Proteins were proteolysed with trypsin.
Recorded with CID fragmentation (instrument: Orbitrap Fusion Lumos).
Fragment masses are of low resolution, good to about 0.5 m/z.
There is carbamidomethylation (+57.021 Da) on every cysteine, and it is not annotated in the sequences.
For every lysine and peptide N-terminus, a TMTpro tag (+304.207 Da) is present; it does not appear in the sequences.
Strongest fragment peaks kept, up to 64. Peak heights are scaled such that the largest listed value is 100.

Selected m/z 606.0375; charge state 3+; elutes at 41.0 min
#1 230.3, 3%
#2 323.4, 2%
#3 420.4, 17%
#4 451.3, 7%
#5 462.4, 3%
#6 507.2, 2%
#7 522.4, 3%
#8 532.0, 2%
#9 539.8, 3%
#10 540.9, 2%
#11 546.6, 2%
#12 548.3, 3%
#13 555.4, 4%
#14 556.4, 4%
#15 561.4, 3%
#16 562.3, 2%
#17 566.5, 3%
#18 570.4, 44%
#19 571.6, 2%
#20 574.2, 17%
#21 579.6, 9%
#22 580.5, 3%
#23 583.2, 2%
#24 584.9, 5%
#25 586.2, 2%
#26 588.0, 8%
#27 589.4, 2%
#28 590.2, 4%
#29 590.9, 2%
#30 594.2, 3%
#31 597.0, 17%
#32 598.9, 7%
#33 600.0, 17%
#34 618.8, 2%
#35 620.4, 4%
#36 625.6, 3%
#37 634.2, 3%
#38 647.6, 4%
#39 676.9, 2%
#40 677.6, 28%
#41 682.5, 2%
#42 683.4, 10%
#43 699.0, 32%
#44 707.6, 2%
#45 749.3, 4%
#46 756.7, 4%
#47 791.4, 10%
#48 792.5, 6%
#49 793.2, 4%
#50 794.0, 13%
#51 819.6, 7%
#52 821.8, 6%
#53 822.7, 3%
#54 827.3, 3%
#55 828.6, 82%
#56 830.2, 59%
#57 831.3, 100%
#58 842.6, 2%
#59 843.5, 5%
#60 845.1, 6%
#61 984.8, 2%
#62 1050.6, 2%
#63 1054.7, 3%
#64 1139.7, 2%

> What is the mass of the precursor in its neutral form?
Mass (neutral) 1815.091 Da, computed as (m/z − 1.00728) × 3.

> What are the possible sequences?
1. DSLSKPEK (prob. 99%)

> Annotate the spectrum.
570.4,b5(2+)
699.0,y7(2+)
677.6,y3
420.4,b1
600.0,prec-H2O(3+)
683.4,b7(2+)
451.3,y1
555.4,y4(2+)
620.4,b3
507.2,b2
1139.7,b5